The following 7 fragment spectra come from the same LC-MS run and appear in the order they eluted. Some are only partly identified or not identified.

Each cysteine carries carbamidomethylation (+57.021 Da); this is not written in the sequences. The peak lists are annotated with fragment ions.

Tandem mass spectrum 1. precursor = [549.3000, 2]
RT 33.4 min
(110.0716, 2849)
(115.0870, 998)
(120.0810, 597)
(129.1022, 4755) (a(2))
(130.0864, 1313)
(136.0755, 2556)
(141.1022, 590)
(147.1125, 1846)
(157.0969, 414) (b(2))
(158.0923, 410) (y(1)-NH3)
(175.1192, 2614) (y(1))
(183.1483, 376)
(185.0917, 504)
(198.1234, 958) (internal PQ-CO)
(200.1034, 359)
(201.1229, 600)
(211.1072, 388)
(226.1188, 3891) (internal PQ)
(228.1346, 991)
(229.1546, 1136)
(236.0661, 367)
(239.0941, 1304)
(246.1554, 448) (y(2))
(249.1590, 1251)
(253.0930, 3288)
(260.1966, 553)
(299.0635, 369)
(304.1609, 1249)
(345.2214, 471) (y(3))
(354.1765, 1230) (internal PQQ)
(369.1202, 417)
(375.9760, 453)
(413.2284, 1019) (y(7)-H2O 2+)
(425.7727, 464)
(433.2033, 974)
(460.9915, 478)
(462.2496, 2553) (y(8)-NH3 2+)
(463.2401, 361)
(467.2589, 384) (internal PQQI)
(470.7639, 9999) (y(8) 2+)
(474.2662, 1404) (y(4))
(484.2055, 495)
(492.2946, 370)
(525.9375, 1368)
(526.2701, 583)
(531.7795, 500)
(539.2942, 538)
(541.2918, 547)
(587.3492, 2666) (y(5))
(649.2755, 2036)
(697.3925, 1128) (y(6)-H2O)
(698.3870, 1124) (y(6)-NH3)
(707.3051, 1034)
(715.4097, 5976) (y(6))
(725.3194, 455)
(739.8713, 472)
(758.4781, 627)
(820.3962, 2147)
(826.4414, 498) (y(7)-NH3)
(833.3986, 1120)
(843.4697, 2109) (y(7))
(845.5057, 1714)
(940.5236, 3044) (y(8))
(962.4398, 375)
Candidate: GVPQQIEVAR as its M+1 isotope - 0.90

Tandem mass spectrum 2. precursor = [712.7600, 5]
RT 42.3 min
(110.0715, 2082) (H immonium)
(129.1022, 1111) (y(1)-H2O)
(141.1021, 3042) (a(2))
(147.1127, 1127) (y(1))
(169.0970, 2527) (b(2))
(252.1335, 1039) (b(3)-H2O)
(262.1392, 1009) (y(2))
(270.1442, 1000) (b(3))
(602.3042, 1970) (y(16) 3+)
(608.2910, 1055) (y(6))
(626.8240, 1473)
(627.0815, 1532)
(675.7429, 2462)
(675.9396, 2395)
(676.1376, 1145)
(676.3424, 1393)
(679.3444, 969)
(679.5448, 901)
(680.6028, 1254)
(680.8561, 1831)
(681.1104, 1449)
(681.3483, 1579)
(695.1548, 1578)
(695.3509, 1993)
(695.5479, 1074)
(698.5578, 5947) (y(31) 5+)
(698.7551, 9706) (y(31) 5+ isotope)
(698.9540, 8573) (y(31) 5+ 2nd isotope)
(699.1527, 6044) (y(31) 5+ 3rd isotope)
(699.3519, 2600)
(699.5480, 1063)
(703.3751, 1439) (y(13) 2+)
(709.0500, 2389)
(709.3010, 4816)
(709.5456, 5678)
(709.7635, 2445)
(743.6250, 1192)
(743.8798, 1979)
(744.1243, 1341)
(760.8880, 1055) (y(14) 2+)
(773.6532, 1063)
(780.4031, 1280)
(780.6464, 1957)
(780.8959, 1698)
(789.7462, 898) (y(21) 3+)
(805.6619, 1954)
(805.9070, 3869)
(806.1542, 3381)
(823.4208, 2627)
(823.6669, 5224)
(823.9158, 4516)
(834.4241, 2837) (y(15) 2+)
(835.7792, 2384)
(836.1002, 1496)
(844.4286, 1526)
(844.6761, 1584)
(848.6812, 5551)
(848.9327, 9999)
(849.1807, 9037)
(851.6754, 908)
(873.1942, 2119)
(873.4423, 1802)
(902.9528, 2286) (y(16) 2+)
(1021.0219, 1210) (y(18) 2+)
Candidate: APTATFHDSKHNIVHVHFDATRGWLLTSGTDK - 0.90

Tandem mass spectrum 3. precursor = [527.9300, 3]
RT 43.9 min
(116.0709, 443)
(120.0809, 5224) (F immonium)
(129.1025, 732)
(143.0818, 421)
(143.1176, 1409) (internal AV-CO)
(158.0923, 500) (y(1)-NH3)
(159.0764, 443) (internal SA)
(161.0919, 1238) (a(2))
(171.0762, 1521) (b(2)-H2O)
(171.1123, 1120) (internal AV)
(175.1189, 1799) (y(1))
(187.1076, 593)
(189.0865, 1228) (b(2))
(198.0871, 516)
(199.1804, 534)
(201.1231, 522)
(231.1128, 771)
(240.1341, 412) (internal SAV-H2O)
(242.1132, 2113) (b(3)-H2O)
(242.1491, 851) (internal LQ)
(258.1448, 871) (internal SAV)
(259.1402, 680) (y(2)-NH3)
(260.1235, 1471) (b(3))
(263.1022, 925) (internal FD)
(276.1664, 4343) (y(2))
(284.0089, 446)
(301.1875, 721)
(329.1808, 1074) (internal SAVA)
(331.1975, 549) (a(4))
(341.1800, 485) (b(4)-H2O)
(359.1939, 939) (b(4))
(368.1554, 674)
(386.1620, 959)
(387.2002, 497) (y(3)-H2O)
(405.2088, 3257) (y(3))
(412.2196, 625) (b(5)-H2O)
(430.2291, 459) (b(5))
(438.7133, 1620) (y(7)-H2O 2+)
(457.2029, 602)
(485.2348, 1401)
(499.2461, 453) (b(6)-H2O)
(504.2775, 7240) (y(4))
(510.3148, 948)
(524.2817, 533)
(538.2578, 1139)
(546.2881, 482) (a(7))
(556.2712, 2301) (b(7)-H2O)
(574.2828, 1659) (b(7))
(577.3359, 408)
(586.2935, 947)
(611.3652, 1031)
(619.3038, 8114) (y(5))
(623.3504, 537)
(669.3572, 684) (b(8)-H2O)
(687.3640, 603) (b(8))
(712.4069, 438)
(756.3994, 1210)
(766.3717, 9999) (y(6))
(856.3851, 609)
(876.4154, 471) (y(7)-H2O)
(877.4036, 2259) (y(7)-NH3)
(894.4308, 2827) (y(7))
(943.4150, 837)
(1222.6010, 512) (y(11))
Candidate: TSAVASGLQFDVETR as its M+1 isotope - 0.90

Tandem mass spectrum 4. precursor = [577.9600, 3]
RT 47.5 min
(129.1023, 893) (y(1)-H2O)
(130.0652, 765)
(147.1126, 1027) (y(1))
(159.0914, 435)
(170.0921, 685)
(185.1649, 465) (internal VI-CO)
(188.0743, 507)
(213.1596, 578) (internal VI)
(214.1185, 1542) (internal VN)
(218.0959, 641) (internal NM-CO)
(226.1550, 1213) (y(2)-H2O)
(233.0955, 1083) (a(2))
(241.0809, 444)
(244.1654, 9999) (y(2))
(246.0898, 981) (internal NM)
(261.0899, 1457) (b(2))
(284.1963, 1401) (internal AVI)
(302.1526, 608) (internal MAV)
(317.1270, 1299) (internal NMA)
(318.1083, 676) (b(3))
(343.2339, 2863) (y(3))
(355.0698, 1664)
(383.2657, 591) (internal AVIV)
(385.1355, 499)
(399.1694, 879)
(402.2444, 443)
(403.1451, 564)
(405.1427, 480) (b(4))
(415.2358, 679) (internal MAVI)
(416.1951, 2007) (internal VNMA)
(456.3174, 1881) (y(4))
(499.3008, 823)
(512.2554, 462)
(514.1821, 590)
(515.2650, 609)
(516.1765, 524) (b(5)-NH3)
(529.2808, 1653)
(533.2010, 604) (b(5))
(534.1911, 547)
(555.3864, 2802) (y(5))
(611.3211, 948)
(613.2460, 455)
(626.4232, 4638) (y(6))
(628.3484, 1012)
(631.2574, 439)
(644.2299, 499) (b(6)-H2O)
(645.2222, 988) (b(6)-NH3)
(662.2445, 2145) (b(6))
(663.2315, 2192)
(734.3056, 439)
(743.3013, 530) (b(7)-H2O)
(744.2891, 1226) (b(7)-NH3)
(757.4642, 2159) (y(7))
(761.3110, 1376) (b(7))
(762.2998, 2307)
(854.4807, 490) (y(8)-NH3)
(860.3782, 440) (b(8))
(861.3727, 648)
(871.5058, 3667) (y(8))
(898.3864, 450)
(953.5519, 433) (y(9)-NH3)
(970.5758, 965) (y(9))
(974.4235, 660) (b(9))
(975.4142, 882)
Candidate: MEGSQEVVNMAVIVPK as its M+1 isotope - 0.60 / MEGSQ(deam)EVVNMAVIVPK - 0.30

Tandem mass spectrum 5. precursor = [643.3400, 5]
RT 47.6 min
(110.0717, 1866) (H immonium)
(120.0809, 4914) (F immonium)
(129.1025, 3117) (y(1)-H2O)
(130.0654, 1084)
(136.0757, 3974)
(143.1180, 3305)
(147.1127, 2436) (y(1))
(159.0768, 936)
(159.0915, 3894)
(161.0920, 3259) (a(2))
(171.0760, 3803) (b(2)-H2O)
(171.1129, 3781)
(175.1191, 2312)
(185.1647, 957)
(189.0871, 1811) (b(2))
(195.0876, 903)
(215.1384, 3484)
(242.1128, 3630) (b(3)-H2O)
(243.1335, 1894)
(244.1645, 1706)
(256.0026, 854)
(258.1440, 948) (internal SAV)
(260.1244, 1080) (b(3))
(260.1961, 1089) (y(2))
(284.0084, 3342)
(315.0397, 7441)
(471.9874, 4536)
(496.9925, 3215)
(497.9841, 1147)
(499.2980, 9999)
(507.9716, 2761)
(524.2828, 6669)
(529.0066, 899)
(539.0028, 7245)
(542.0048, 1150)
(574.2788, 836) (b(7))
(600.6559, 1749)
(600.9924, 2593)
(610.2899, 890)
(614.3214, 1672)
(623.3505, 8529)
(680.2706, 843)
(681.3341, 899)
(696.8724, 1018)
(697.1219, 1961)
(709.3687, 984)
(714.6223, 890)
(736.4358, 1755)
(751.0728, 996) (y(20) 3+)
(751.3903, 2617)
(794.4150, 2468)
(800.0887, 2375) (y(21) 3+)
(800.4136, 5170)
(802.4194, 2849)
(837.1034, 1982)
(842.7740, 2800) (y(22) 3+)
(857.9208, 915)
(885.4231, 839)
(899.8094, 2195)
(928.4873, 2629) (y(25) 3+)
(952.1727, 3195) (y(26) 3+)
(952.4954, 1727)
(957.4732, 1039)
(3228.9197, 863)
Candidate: TSAVASGLQFDVETRHVFIGDHSGQVTILK - 0.90

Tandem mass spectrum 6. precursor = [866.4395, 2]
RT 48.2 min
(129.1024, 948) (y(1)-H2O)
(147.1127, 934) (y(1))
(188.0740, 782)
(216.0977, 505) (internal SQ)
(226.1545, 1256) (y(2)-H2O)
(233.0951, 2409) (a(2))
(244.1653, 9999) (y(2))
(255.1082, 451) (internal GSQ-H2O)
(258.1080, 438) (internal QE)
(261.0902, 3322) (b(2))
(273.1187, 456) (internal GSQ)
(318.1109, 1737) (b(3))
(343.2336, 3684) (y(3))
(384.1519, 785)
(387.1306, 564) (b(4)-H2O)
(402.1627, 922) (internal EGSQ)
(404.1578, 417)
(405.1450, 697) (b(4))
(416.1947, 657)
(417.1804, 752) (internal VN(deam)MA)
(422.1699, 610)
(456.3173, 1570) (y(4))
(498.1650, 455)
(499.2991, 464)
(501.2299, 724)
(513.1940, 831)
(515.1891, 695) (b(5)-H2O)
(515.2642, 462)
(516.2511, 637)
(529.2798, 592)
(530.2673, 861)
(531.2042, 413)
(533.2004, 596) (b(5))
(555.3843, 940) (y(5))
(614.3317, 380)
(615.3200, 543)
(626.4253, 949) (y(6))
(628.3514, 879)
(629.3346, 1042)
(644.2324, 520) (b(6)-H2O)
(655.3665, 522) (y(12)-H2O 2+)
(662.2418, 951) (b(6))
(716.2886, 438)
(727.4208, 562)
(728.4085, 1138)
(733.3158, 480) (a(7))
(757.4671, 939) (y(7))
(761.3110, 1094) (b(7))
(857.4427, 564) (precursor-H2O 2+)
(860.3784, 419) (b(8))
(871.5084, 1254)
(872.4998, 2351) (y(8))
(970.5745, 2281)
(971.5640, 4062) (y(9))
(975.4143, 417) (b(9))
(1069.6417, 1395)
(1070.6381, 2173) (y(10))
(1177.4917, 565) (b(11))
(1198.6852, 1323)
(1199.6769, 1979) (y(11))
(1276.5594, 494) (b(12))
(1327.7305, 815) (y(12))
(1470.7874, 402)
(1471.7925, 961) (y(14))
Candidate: MEGSQEVVN(deam)MAVIVPK - 0.65 / MEGSQEVVNMAVIVPK as its M+1 isotope - 0.30

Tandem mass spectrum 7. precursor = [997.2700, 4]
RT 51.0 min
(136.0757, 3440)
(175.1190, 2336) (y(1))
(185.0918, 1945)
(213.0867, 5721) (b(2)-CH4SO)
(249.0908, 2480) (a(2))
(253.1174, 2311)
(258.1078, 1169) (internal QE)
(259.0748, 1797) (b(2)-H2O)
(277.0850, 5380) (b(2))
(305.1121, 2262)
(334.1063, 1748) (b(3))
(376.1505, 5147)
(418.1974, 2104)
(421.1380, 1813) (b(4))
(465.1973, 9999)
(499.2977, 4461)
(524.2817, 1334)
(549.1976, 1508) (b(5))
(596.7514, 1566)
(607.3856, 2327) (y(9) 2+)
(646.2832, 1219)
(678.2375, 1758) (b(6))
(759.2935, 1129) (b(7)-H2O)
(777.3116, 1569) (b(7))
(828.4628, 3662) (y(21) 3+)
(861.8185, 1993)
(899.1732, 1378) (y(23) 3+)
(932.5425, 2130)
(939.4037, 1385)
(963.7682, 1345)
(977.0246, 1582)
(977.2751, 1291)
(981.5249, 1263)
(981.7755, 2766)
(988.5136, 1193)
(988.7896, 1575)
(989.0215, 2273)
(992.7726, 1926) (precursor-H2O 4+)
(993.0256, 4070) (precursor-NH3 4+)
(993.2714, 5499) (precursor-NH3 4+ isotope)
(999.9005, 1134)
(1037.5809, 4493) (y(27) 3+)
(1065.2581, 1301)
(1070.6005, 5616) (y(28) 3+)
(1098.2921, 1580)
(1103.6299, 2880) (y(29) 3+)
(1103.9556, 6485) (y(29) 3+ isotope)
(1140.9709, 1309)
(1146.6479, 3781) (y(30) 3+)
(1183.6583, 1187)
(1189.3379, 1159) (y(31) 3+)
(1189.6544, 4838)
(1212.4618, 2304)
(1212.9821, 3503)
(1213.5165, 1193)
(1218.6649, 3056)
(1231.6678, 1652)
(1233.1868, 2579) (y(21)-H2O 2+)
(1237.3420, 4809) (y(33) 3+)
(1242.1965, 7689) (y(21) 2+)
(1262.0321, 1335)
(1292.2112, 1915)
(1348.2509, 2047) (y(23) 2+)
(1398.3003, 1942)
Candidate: M(ox)EGSQEVVNMAVIVPKEEGVISVSEDRTVRVWLKR - 0.90

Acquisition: The sample under study is from Homo sapiens. The sample was digested using trypsin. Spectra were acquired by HCD fragmentation.